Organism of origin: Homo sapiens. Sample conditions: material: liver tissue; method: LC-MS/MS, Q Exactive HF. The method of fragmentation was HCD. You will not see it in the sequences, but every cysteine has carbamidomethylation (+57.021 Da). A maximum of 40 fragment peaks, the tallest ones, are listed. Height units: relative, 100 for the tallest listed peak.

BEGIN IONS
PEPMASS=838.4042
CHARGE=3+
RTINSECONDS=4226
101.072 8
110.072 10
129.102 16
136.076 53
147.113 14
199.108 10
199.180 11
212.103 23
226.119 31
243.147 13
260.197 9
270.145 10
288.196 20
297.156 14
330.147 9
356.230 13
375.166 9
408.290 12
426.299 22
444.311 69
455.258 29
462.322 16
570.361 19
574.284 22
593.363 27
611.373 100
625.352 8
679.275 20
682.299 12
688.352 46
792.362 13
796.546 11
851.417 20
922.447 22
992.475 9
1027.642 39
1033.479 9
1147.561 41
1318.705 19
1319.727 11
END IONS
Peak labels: 147.113 [y1 +K]; 688.352 [y6]; 851.417 [y7 +Y]; 922.447 [y8 +A]; 1147.561 [y10 +PQ]; 574.284 [y10++]; 199.108 [b2 +PT]; 330.147 [b3 +M]; 679.275 [b6 +YGE]; 792.362 [b7 +I]; 992.475 [b9 +LS]; 129.102 [y1-H2O]; 1033.479 [y9-NH3]; 297.156 [internal PQA]; 375.166 [internal PNY]; 101.072 [imm Q]; 136.076 [imm Y]
Proposed peptides:
1. PTMYGEILSPNYPQAYPSEVEK [90%]
Formula: C114H169N25O37S | Calculated monoisotopic mass: 2512.1832 Da | Precursor mass error: +3.0 ppm | Intensity explained: 39% | Species: Homo sapiens | Observed mass: 2512.191 Da | Residues whose order the peaks leave open: P1-T2, Y4-E6, L8-S9, P10-Y12, P13-Q14, P17-E21